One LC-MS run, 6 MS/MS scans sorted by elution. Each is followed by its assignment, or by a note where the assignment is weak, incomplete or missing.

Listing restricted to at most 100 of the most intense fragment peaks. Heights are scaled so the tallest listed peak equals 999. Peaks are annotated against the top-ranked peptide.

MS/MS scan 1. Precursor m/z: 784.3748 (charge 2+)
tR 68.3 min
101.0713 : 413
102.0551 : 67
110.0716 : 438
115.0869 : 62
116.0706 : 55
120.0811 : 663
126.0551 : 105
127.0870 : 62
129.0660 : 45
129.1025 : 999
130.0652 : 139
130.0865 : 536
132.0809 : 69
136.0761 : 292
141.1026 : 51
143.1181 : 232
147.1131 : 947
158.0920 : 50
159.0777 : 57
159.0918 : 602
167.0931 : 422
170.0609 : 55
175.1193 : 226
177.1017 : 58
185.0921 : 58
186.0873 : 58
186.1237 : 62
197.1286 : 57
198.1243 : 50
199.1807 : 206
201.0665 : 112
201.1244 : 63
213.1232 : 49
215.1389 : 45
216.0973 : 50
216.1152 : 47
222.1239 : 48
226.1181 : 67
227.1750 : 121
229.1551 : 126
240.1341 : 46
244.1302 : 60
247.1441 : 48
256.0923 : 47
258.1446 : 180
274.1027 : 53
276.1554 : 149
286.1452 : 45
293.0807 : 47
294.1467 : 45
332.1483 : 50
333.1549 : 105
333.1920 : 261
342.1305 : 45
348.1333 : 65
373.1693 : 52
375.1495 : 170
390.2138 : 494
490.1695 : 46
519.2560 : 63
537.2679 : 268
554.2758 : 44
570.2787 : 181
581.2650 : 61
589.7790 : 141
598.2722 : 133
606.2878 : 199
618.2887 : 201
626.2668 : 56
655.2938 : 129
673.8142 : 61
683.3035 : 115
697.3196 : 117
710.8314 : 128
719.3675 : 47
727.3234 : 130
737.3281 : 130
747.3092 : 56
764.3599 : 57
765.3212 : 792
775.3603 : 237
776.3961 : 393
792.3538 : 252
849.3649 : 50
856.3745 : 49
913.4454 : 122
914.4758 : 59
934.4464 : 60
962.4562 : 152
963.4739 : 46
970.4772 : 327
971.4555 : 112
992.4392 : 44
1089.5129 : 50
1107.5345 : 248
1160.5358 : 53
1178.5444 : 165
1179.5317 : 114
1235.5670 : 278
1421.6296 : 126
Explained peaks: 147.1131 -> y1 | 333.1920 -> y2 | 390.2138 -> y3 | 519.2560 -> y4 | 606.2878 -> y5 | 719.3675 -> y6 | 776.3961 -> y7 | 970.4772 -> y8 | 1107.5345 -> y9 | 554.2758 -> y9^2 | 710.8314 -> y13^2 | 333.1549 -> b3 | 598.2722 -> b6 | 792.3538 -> b7 | 849.3649 -> b8 | 962.4562 -> b9 | 1178.5444 -> b11 | 589.7790 -> b11^2 | 1235.5670 -> b12 | 618.2887 -> b12^2 | 1421.6296 -> b13 | 129.1025 -> y1-H2O | 130.0865 -> y1-NH3 | 1089.5129 -> y9-H2O | 673.8142 -> y12-NH3^2 | 1160.5358 -> b11-H2O | 581.2650 -> b11-NH3^2 | 177.1017 -> a2 | 570.2787 -> a6 | 764.3599 -> a7 | 775.3603 -> p-H2O^2 | 129.0660 -> int. GA | 158.0920 -> int. GQ-CO | 186.0873 -> int. GQ | 201.1244 -> int. LS | 240.1341 -> int. GLS-H2O | 256.0923 -> int. SEG-H2O | 258.1446 -> int. GLS | 274.1027 -> int. SEG | 332.1483 -> int. HH(+57.02) | 101.0713 -> Imm-Q | 102.0551 -> Imm-E | 110.0716 -> Imm-H | 120.0811 -> Imm-F | 159.0918 -> Imm-W
Putative IDs: {"FGQGAHH(+57.02)GLSEGWK": 0.45, "FGQGAH(+57.02)HGLSEGWK": 0.30}

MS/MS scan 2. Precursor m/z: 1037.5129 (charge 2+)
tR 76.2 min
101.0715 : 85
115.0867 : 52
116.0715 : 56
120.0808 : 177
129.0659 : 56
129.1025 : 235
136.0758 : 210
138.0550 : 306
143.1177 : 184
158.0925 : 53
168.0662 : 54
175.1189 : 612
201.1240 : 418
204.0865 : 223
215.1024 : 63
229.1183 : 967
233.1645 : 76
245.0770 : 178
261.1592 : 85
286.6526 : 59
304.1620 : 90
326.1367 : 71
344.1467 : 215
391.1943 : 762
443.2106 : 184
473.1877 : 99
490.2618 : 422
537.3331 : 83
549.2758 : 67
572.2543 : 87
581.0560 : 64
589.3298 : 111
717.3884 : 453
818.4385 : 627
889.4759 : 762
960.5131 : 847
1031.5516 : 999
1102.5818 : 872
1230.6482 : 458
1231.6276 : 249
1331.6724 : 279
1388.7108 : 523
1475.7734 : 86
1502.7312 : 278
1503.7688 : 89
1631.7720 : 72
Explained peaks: 175.1189 -> y1 | 304.1620 -> y2 | 391.1943 -> y3 | 490.2618 -> y4 | 589.3298 -> y5 | 717.3884 -> y7 | 818.4385 -> y8 | 889.4759 -> y9 | 960.5131 -> y10 | 1031.5516 -> y11 | 1102.5818 -> y12 | 1230.6482 -> y13 | 1331.6724 -> y14 | 1388.7108 -> y15 | 1502.7312 -> y16 | 1631.7720 -> y17 | 229.1183 -> b2 | 443.2106 -> b4 | 572.2543 -> b5 | 158.0925 -> y1-NH3 | 201.1240 -> a2 | 129.0659 -> int. GA | 215.1024 -> int. VD | 245.0770 -> int. DE | 326.1367 -> int. EVD-H2O | 344.1467 -> int. EVD | 473.1877 -> int. EVDE | 101.0715 -> Imm-Q
Putative IDs: {"VEVDENGTQAAAATGAVVSER": 0.98}

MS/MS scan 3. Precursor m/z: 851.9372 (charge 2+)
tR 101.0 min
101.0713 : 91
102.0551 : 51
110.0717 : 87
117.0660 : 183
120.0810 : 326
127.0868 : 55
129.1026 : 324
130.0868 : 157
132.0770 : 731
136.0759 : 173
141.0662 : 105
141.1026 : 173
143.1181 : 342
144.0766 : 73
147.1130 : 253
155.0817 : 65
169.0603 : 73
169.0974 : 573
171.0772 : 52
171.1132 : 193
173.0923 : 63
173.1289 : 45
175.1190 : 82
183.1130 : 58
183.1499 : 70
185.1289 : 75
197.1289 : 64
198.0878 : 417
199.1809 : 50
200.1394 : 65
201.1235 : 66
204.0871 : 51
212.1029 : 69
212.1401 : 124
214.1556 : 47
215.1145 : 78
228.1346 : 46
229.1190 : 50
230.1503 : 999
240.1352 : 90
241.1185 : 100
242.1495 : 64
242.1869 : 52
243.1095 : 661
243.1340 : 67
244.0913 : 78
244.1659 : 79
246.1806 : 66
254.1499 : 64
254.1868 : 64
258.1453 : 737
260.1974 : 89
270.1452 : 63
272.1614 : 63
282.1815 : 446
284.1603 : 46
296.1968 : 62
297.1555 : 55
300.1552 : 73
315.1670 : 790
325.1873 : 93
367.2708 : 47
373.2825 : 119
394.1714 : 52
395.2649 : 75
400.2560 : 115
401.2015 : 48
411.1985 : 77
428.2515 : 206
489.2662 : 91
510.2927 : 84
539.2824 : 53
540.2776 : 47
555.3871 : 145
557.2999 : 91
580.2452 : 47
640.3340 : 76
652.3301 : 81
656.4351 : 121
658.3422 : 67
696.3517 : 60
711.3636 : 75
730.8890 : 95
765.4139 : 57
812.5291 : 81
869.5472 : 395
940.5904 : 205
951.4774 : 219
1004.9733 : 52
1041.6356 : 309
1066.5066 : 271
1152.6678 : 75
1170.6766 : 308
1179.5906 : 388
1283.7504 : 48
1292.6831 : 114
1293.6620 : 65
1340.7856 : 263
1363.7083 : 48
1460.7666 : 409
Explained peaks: 147.1130 -> y1 | 246.1806 -> y2 | 489.2662 -> y4 | 652.3301 -> y5 | 765.4139 -> y6 | 951.4774 -> y8 | 1066.5066 -> y9 | 1179.5906 -> y10 | 1292.6831 -> y11 | 1363.7083 -> y12 | 1460.7666 -> y13 | 730.8890 -> y13^2 | 243.1095 -> b2 | 411.1985 -> b4 | 129.1026 -> y1-H2O | 130.0868 -> y1-NH3 | 394.1714 -> b4-NH3 | 215.1145 -> a2 | 282.1815 -> int. PAI | 297.1555 -> int. QPA | 300.1552 -> int. GEL | 395.2649 -> int. PAII | 510.2927 -> int. PAIID | 101.0713 -> Imm-Q | 102.0551 -> Imm-E | 136.0759 -> Imm-Y
Putative IDs: {"(+57.02)-GQPAIIDGELYNEVK": 0.65}

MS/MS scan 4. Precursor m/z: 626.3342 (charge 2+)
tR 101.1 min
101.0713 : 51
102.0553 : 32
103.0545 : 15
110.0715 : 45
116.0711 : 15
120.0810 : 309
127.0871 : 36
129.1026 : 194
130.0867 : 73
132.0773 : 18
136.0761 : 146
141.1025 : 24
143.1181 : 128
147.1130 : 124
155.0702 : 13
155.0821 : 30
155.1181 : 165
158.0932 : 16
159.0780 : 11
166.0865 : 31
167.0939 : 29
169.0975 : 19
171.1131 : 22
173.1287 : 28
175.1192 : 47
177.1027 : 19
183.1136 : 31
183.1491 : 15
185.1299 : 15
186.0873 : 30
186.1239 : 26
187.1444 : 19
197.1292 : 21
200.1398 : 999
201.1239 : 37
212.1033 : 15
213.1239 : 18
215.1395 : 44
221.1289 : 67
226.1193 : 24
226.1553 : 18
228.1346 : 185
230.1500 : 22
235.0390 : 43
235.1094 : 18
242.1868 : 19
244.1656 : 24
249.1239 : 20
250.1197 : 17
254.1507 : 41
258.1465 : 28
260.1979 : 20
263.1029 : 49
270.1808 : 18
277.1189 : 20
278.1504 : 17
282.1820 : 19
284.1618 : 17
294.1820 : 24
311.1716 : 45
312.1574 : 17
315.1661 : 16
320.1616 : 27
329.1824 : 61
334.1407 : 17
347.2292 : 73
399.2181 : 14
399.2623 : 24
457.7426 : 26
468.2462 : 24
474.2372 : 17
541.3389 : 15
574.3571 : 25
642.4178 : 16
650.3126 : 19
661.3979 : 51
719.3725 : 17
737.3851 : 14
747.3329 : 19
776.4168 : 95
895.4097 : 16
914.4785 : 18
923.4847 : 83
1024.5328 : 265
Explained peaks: 147.1130 -> y1 | 260.1979 -> y2 | 347.2292 -> y3 | 574.3571 -> y6 | 776.4168 -> y8 | 923.4847 -> y9 | 1024.5328 -> y10 | 228.1346 -> b2 | 329.1824 -> b3 | 129.1026 -> y1-H2O | 130.0867 -> y1-NH3 | 242.1868 -> y2-H2O | 311.1716 -> b3-H2O | 200.1398 -> a2 | 143.1181 -> int. GI-CO | 171.1131 -> int. GI | 173.1287 -> int. IS-CO | 183.1136 -> int. IS-H2O | 187.1444 -> int. IT-CO | 197.1292 -> int. IT-H2O | 201.1239 -> int. IS | 215.1395 -> int. IT | 221.1289 -> int. TF-CO | 235.1094 -> int. FD-CO | 249.1239 -> int. TF | 258.1465 -> int. GIS | 263.1029 -> int. FD | 315.1661 -> int. SGGI | 120.0810 -> Imm-F
Putative IDs: {"(+57.02)-GITFDSGGISIK": 0.70}

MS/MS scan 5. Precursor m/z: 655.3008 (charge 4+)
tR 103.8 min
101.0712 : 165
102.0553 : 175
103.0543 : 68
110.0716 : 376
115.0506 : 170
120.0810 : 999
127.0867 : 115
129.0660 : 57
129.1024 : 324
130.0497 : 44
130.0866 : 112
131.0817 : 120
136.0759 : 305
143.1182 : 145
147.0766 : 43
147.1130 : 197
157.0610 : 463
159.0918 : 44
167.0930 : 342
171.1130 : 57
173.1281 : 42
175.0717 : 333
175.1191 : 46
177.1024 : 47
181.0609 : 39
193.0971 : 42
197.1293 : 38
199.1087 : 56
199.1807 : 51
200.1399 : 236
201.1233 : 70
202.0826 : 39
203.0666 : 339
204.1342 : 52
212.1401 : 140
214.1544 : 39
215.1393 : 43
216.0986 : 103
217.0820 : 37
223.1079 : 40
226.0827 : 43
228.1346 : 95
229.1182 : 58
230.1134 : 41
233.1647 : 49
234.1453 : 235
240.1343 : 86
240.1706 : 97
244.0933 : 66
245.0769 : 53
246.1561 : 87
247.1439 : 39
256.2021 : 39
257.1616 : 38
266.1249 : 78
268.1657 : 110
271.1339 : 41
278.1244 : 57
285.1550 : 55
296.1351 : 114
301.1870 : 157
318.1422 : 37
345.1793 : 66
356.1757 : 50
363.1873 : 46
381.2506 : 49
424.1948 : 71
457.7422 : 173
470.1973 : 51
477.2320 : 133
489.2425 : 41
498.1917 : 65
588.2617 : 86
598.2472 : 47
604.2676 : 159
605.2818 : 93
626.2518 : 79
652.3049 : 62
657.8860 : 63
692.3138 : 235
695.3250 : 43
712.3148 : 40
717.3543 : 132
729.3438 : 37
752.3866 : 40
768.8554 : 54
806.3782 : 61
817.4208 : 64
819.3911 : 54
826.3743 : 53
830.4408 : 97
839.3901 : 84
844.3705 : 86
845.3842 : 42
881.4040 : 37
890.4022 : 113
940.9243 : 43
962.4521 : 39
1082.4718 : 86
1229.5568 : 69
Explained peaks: 147.1130 -> y1 | 234.1453 -> y2 | 363.1873 -> y3 | 477.2320 -> y4 | 605.2818 -> y5 | 692.3138 -> y6 | 839.3901 -> y7 | 1229.5568 -> y10 | 712.3148 -> y11^2 | 203.0666 -> b2 | 498.1917 -> b5 | 626.2518 -> b6 | 1082.4718 -> b10 | 695.3250 -> b12^2 | 768.8554 -> b13^2 | 890.4022 -> b15^2 | 129.1024 -> y1-H2O | 130.0866 -> y1-NH3 | 345.1793 -> y3-H2O | 230.1134 -> y4-H2O^2 | 588.2617 -> y5-NH3 | 881.4040 -> b15-H2O^2 | 175.0717 -> a2 | 470.1973 -> a5 | 278.1244 -> int. SAH-H2O | 296.1351 -> int. SAH | 424.1948 -> int. SAHQ | 101.0712 -> Imm-Q | 102.0553 -> Imm-E | 110.0716 -> Imm-H | 120.0810 -> Imm-F
Putative IDs: {"SDSAHQIDEVLH(+57.02)FNEFSQNESK": 0.85}

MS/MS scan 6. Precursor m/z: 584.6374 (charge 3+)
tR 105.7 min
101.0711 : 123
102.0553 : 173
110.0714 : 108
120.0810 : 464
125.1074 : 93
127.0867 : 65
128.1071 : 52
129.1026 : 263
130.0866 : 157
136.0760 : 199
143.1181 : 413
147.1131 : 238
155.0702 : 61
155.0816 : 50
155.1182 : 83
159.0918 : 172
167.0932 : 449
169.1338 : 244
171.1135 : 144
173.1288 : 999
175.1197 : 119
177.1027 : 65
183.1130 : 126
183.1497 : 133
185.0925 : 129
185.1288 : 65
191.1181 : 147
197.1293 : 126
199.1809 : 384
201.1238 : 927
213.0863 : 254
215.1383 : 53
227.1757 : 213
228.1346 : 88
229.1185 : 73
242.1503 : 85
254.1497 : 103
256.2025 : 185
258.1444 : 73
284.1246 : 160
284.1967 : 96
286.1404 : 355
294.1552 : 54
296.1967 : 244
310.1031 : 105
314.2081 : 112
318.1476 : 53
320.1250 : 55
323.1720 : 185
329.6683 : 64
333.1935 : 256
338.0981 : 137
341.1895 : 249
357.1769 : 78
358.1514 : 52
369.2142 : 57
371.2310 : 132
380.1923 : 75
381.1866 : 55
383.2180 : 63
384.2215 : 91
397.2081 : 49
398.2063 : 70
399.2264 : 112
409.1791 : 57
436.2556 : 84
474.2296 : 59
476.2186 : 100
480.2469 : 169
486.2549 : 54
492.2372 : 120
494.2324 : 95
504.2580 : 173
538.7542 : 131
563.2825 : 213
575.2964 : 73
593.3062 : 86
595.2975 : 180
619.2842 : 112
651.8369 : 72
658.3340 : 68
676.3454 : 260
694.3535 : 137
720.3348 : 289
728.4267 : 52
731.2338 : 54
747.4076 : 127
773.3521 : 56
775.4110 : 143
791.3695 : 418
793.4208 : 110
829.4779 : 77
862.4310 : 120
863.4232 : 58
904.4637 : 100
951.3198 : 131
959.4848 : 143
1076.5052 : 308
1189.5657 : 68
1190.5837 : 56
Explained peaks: 147.1131 -> y1 | 333.1935 -> y2 | 563.2825 -> y4 | 747.4076 -> y6 | 862.4310 -> y7 | 959.4848 -> y8 | 480.2469 -> y8^2 | 357.1769 -> b3 | 494.2324 -> b4 | 593.3062 -> b5 | 694.3535 -> b6 | 793.4208 -> b7 | 129.1026 -> y1-H2O | 130.0866 -> y1-NH3 | 575.2964 -> b5-H2O | 676.3454 -> b6-H2O | 775.4110 -> b7-H2O | 102.0553 -> Imm-E | 110.0714 -> Imm-H | 159.0918 -> Imm-W
Putative IDs: {"(+57.02)-EAVHVTVPDAITEWK": 0.45, "EAVH(+57.02)VTVPDAITEWK": 0.15, "E(+57.02)AVHVTVPDAITEWK": 0.05}

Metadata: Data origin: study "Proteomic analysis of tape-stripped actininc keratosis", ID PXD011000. The origin of the sample is Homo sapiens. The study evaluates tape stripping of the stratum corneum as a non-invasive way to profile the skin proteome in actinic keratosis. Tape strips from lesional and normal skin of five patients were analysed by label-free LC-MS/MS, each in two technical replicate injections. Digest: trypsin. Acquisition: HCD on Q Exactive.